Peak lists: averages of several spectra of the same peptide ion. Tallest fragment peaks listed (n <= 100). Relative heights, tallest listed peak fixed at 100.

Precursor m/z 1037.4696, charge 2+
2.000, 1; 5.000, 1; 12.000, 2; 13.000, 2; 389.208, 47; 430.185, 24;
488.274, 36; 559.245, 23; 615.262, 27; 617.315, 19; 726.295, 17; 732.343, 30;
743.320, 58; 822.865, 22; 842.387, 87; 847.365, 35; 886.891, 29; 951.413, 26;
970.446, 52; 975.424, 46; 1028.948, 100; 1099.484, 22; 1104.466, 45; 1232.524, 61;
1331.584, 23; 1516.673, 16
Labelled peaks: 389.208 y3; 488.274 y4; 617.315 y5; 732.343 y6; 847.365 y7; 975.424 y8; 1104.466 y9; 1232.524 y10; 1331.584 y11; 1516.673 y13; 822.865 y14 2+; 886.891 y15 2+; 951.413 y16 2+; 430.185 b4; 615.262 b6; 743.320 b7; 842.387 b8; 970.446 b9; 1099.484 b10; 726.295 b7-NH3; 1028.948 precursor-NH3 2+
Possible peptides: {"ATEQQGQVQEQDDEVVDR": "high, 99%"}
Modified residues: none | Monoisotopic mass: 2072.9247 Da | Explained intensity: 97% | Bonds covered: 14 of 17

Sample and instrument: Sample species: Zea mays. Acquired with CID fragmentation.